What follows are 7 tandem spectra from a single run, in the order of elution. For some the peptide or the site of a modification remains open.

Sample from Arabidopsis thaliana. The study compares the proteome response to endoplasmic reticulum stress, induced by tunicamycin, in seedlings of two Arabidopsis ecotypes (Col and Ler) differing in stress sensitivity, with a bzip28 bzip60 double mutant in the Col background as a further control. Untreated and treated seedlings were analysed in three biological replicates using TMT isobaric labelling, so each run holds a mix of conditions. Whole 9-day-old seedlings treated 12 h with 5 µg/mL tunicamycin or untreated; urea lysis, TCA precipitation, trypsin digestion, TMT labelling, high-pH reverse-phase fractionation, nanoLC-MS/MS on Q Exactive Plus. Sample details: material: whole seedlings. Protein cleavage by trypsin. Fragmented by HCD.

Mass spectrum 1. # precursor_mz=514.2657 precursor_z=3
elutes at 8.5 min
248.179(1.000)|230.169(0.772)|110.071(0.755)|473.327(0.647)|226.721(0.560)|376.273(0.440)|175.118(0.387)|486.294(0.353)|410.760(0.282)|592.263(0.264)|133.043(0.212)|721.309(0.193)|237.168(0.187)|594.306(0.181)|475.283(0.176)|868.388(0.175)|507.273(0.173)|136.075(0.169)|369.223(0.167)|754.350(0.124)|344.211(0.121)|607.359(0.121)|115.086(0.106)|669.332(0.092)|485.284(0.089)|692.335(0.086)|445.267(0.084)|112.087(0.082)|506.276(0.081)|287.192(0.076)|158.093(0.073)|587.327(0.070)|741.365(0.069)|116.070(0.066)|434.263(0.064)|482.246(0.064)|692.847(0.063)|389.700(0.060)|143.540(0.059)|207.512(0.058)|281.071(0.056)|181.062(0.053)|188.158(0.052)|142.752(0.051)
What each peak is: tag ion = 230.169 | y2 = 473.327 | y1 = 376.273 | Imm-C(cam) = 133.043 | y2^2 = 237.168 | b3 = 594.306 | b5 = 868.388 | b2 = 507.273 | Imm-Y = 136.075 | b4 = 754.350 | b1 = 344.211
Rank 1: (+229.16)-NYSC(+57.02)NEAPK(+229.16)
Probability correct: 95%
Theoretical neutral mass: 1539.7757 Da
Bonds covered: 7 of 8
Order not fixed by the main ion series: E6-A7

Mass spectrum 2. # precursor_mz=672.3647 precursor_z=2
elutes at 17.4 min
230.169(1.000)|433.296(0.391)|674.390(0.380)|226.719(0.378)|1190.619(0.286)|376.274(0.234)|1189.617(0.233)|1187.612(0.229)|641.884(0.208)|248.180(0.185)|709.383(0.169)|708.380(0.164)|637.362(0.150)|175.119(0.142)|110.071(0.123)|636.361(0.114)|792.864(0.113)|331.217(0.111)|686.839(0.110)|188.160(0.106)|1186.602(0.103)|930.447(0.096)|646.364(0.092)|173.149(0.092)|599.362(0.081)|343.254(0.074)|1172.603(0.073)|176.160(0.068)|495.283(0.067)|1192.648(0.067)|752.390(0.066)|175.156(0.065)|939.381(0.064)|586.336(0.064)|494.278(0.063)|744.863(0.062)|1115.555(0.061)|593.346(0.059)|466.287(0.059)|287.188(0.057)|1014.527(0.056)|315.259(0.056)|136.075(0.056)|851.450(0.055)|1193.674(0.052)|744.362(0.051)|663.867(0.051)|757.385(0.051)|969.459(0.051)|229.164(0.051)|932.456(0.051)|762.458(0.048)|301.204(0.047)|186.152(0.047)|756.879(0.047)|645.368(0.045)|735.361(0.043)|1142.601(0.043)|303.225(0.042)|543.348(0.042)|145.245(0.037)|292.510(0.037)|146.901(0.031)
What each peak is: tag ion = 230.169 | y1 = 376.274 | b4 = 708.380 | y3 = 636.361 | b1 = 331.217 | b2 = 494.278 | b3 = 593.346 | a2 = 466.287 | Imm-Y = 136.075 | a1 = 303.225
Rank 1: (+229.16)-TYVDMEK(+229.16)
Probability correct: 75%

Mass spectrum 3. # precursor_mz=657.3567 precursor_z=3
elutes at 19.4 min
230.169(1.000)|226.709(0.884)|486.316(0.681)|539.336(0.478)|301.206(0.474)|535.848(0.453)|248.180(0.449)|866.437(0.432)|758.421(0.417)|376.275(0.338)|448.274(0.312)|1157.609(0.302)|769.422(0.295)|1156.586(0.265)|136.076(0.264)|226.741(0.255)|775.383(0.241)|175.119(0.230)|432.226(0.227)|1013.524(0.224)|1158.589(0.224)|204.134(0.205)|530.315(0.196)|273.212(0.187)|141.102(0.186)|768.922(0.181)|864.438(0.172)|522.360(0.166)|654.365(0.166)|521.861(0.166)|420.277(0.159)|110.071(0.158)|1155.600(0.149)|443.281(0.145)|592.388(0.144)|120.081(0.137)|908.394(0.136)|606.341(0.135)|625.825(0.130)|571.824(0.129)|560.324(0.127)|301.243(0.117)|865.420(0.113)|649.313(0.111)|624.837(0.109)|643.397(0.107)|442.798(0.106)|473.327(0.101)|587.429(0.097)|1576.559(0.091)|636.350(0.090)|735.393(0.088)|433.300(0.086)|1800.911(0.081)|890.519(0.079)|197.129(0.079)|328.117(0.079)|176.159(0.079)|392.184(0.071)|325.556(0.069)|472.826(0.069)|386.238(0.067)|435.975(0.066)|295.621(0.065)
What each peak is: nothing assigned
Rank 1: unidentified

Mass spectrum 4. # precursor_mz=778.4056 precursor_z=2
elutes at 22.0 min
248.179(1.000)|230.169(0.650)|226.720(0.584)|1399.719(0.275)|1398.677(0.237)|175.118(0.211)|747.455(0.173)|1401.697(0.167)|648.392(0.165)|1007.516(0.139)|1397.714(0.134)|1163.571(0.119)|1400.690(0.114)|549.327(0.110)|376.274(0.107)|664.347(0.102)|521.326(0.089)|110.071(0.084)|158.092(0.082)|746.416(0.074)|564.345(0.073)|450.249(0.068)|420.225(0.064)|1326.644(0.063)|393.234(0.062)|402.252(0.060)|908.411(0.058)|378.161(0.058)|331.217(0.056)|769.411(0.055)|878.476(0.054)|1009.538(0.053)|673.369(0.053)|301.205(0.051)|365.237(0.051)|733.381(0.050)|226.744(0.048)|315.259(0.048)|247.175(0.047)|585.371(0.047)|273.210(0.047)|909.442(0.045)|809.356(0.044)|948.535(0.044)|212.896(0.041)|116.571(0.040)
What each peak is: tag ion = 230.169 | y1 = 175.118 | b5 = 747.455 | b4 = 648.392 | b7 = 1007.516 | y11 = 1163.571 | b3 = 549.327 | a3 = 521.326 | y1-17 = 158.092 | b2 = 450.249 | y4 = 420.225 | b1 = 393.234 | y8 = 908.411 | p-18^2 = 769.411 | b6 = 878.476 | a1 = 365.237 | y7 = 809.356
Rank 1: (+229.16)-YGVVVMEESTGR
Probability correct: 90%
Theoretical neutral mass: 1554.7915 Da
Bonds covered: 9 of 11
Order not fixed by the main ion series: S9-G11

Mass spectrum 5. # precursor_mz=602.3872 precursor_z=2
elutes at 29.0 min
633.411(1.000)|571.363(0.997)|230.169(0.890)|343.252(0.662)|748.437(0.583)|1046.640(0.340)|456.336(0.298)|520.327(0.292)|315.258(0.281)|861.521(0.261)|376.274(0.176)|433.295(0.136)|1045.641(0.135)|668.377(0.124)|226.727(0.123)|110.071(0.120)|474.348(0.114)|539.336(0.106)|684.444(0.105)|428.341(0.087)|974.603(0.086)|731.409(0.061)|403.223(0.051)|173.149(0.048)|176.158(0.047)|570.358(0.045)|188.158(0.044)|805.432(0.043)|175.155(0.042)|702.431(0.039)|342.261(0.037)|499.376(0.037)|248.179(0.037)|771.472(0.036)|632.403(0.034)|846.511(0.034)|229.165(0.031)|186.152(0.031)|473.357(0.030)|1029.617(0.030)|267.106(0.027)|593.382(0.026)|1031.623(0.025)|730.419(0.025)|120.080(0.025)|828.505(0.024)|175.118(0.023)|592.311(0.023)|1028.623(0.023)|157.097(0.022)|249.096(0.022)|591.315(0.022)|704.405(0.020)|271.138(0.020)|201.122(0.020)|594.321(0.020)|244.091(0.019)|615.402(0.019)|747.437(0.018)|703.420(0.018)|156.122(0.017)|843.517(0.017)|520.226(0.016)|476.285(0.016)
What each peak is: y4 = 633.411 | b3 = 571.363 | tag ion = 230.169 | b1 = 343.252 | y5 = 748.437 | b2 = 456.336 | y3 = 520.327 | a1 = 315.258 | y6 = 861.521 | y1 = 376.274 | y2 = 433.295 | b4 = 684.444 | a2 = 428.341 | y5-17 = 731.409 | b5 = 771.472 | p-18^2 = 593.382 | y5-18 = 730.419 | b6 = 828.505 | int LS = 201.122 | y4-18 = 615.402 | y6-18 = 843.517
Rank 1: (+229.16)-LLDLSGK(+229.16)
Probability correct: 95%
Theoretical neutral mass: 1202.7640 Da
Bonds covered: 6 of 6
Order not fixed by the main ion series: none

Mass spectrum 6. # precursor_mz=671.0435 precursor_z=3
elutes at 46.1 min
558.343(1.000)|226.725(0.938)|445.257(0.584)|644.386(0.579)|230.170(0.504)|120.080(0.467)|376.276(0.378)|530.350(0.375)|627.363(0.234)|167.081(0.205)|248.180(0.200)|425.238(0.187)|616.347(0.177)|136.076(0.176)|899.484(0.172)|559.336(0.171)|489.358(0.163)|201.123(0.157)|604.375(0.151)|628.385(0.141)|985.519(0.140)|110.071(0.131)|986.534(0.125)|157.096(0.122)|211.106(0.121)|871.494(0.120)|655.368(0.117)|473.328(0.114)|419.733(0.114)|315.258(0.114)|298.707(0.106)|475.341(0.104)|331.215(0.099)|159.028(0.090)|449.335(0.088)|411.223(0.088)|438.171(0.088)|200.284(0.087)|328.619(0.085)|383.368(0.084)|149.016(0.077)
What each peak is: nothing assigned
Rank 1: no peptide assigned

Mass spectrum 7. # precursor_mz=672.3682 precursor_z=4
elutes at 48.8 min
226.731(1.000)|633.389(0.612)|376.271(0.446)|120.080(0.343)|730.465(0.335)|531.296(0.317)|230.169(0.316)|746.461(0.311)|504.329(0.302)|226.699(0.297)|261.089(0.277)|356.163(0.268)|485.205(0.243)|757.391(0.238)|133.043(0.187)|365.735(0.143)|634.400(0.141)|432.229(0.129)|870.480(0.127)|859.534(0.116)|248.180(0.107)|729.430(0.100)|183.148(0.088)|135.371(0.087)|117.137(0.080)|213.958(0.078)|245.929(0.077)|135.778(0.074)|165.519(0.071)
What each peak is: nothing assigned
Rank 1: no peptide assigned